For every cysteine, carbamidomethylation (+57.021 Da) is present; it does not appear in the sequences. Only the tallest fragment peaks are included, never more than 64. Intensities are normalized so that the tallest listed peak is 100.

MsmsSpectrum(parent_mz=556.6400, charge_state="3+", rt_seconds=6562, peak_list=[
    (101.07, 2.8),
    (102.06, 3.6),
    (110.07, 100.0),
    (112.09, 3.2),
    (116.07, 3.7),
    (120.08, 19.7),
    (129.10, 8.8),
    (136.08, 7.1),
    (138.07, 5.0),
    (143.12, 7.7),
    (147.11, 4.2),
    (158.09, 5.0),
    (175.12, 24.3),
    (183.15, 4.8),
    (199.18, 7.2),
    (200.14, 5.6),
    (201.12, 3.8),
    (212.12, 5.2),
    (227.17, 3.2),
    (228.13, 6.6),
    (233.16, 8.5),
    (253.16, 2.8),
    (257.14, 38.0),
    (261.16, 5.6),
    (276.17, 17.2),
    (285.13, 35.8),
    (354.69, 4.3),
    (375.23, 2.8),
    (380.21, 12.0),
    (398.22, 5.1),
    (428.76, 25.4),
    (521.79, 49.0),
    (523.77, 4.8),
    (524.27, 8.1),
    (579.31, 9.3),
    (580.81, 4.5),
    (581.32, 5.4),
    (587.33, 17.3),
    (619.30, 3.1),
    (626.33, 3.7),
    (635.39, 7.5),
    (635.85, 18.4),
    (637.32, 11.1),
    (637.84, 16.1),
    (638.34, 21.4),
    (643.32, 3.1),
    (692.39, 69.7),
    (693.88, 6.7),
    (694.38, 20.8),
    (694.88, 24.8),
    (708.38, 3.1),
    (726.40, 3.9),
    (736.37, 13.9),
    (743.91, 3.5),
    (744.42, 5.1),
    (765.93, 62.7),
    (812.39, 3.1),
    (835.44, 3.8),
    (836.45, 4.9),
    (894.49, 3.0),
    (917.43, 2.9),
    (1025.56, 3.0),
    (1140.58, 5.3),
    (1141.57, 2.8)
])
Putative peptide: HFLLDGELRPLAMR
ID confidence: 99%
Molecular formula: C75H122N22O19S; Calculated monoisotopic mass: 1666.8977 Da; Mass error: +0.3 ppm; Cleavages seen: 8 of 13; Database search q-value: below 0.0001; Protein match: Laminin subunit alpha-3 (Lama3, Q61789); Taxon: Mus musculus; Order not fixed by the main ion series: G6-E7, L8-R9, P10-M13
Fragment annotation: y1 (175.12), y5 (587.33), y7²⁺ (428.76), y9²⁺ (521.79), y10²⁺ (579.31), y11²⁺ (635.85), y12²⁺ (692.39), y13²⁺ (765.93), b2 (285.13), b3 (398.22), b5 (626.33), b7 (812.39), y1-NH3 (158.09), y9-NH3 (1025.56), y10-NH3 (1140.58), b3-H2O (380.21), b10-H2O²⁺ (580.81), a2 (257.14), int LL-CO (199.18), int LL (227.17), int FL-CO (233.16), int FL (261.16), E immonium (102.06), H immonium (110.07), R-NH3 immonium (112.09), F immonium (120.08), b10-H2O²⁺ 13C (581.32)

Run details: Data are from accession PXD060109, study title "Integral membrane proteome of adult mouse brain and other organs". The analysed material came from Mus musculus. Sample details: genotype: wild type; material: lung; extract: integral membrane fraction (carbonate-extracted); time: adult. Digested with trypsin.